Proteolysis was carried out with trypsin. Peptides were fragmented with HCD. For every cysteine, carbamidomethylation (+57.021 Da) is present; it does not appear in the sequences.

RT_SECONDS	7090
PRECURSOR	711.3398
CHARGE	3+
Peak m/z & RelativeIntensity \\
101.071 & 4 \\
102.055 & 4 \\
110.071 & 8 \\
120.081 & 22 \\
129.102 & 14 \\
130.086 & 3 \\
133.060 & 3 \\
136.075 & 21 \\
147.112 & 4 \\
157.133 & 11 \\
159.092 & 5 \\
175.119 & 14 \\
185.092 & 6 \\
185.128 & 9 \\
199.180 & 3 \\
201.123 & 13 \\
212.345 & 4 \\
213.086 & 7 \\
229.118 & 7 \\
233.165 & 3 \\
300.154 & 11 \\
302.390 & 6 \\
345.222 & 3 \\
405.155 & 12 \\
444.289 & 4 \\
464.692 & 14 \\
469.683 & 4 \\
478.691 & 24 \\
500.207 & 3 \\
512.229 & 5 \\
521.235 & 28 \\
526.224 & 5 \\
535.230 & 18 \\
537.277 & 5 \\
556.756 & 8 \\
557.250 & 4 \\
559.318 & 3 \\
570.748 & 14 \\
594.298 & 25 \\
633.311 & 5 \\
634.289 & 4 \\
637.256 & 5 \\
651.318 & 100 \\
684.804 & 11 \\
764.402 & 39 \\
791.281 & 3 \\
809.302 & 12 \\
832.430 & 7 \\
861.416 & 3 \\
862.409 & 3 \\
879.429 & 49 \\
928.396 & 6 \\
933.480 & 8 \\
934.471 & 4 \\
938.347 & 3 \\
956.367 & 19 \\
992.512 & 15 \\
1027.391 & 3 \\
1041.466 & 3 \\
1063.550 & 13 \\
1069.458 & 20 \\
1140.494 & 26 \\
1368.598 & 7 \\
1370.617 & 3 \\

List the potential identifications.
PDGTEHGDFLALDLGGTNFR
Match confidence: 99%

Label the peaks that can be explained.
imm E at 102.055; imm H at 110.071; imm F at 120.081; internal-LA-CO at 157.133; y1 at 175.119; a2 at 185.092; internal-LA at 185.128; internal-LD-CO at 201.123; b2 at 213.086; internal-LD at 229.118; internal-ALD at 300.154; b8^2 at 405.155; b9-H2O^2 at 469.683; b9^2 at 478.691; b10-H2O^2 at 526.224; b10^2 at 535.230; y4 at 537.277; b11^2 at 570.748; y5 at 594.298; y6-H2O at 633.311; y6-NH3 at 634.289; b6 at 637.256; y6 at 651.318; b13^2 at 684.804; y7 at 764.402; b8 at 809.302; y8-H2O at 861.416; y8-NH3 at 862.409; y8 at 879.429; b9 at 956.367; y9 at 992.512; a10 at 1041.466; y10 at 1063.550; b10 at 1069.458; b11 at 1140.494; b13 at 1368.598

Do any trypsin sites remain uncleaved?
No, none.

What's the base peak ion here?
The ion at m/z 651.318 is y6, corresponding to the last 6 residues (GGTNFR), charge 1+.

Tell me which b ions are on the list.
b2, b6, b8, b9, b10, b11 and b13.